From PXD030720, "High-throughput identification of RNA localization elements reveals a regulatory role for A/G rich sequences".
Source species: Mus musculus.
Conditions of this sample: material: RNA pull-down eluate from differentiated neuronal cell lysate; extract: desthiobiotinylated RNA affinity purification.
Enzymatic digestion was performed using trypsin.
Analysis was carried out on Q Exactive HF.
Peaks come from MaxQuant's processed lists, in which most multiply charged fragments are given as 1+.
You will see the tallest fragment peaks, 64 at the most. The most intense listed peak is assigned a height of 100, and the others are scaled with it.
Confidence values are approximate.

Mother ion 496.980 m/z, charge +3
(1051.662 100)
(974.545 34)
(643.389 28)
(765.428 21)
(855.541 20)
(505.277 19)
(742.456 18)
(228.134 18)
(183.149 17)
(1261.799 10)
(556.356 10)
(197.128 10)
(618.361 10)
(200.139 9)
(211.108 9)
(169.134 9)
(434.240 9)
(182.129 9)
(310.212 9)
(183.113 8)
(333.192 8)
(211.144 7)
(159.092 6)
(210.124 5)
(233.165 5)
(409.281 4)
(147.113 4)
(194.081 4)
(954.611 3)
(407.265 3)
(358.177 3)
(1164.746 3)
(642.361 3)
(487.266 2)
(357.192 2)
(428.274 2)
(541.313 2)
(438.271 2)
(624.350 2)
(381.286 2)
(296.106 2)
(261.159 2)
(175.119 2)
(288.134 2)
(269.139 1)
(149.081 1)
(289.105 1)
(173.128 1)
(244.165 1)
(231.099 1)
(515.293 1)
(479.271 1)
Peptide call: VQPIPVLVSGVRPK
Confidence in the match: secure
Mods: none; Chemical formula: C69H121N19O17; Intensity explained: 65%; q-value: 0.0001; Observed mass: 1487.918 Da; Order not shown by the fragments: V1-Q2, G10-R12
Assigned peaks: 147.113: y1; 169.134: internal PV-28; 183.149: internal PI-28; 197.128: internal PV; 200.139: a2; 210.124: b2-18; 211.108: b2-17; 211.144: internal PI; 228.134: b2; 244.165: y2; 310.212: internal IPV; 407.265: internal PIPV; 409.281: internal PVLV; 428.274: y8^2; 438.271: b4; 556.356: y5; 643.389: y6; 742.456: y7; 855.541: y8; 954.611: y9; 1051.662: y10; 1164.746: y11; 1261.799: y12